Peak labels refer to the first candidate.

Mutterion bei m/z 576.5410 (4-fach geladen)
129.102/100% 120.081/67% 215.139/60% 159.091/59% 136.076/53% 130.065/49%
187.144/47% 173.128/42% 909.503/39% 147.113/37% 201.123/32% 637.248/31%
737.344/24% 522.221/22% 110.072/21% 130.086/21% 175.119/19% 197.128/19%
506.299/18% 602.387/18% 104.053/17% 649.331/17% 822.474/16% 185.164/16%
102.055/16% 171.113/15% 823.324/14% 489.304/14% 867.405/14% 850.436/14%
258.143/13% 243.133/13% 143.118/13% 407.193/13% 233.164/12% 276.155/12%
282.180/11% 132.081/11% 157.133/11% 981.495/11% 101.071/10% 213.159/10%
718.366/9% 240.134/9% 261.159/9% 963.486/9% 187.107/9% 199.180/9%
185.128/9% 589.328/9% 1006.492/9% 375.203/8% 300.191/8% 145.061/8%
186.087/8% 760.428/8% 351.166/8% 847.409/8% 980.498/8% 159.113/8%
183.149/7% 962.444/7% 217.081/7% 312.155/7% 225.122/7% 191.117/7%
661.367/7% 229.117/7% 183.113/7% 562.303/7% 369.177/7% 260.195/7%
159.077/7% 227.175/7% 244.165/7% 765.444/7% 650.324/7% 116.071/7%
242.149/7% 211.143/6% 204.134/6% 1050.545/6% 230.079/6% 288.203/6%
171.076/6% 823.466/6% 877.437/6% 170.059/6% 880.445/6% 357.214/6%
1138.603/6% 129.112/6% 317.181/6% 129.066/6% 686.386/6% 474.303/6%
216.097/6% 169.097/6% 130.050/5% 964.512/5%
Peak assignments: y1-H2O 129.102; b2 215.139; imm W 159.091; imm Y 136.076; a2 187.144; y1 147.113; y5 637.248; y4 522.221; imm H 110.072; y1-NH3 130.086; b2-H2O 197.128; b4 506.299; imm M 104.053; imm E 102.055; y6 823.324; y2-H2O 258.143; y3 407.193; y2 276.155
Candidate peptides:
- TLKYPIEHGIITNWDDMEK (prob. 90%)
PTMs: none
Formula: C104H159N25O32S
Precursor mass error: +2.0 ppm
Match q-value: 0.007
Measured neutral mass: 2302.135 Da
Cleavage: one end was not made by the enzyme
Order not fixed by the main ion series: T1-L2, K3-Y4, P5-N13

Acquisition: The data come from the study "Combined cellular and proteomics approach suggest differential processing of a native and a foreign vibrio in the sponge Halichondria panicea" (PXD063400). Experimental condition: organism: Halichondria panicea; material: dissociated sponge cells. Digestion of the proteins employed trypsin. These are HCD spectra acquired on Q Exactive Plus.